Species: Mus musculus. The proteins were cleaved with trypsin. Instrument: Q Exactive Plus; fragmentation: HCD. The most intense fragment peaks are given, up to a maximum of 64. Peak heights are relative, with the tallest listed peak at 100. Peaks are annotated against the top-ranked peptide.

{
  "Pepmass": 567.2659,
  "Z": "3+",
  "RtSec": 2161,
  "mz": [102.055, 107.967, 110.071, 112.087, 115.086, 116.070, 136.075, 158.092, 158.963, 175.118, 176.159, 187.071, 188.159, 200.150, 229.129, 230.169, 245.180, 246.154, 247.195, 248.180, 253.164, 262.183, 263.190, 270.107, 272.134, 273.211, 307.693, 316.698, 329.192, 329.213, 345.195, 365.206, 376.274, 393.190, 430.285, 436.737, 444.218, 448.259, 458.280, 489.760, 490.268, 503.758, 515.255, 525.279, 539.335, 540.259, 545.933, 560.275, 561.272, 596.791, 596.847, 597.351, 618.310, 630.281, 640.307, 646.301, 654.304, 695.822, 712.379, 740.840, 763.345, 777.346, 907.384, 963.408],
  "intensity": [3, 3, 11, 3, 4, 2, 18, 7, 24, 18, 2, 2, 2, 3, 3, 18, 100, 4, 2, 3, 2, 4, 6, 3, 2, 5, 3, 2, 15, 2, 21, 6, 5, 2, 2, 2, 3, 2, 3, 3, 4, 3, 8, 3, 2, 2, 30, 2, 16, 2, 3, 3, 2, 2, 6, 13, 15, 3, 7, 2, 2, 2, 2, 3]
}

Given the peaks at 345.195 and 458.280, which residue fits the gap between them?
The residue matching the gap of 113.085 is leucine or isoleucine (L/I), residue mass 113.084.

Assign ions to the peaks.
175.118 = y1 | 246.154 = y2 | 393.190 = y3 | 345.195 = b1 | 458.280 = b2 | 307.693 = b3²⁺ | 365.206 = b4²⁺ | 503.758 = b6²⁺ | 561.272 = b7²⁺ | 596.791 = b8²⁺ | 654.304 = b9²⁺ | 763.345 = b11²⁺ | 158.092 = y1-NH3 | 229.129 = y2-NH3 | 329.192 = y3-CH4SO | 444.218 = y4-CH4SO | 515.255 = y5-CH4SO | 630.281 = y6-CH4SO | 907.384 = y8-CH4SO | 597.351 = b3-NH3 | 712.379 = b4-NH3 | 430.285 = a2 | 545.933 = p-CH4SO³⁺ | 112.087 = R-NH3 immonium | 136.075 = Y immonium | 230.169 = intact tag

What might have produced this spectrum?
[TMT6plex]-DIRDYNDADM[Oxidation]AR
Confidence in the match: very high, 99%

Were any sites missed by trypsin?
1 missed, following R3.

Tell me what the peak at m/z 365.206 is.
The peak at m/z 365.206 is b4²⁺: the first 4 residues (DIRD), charge 2+.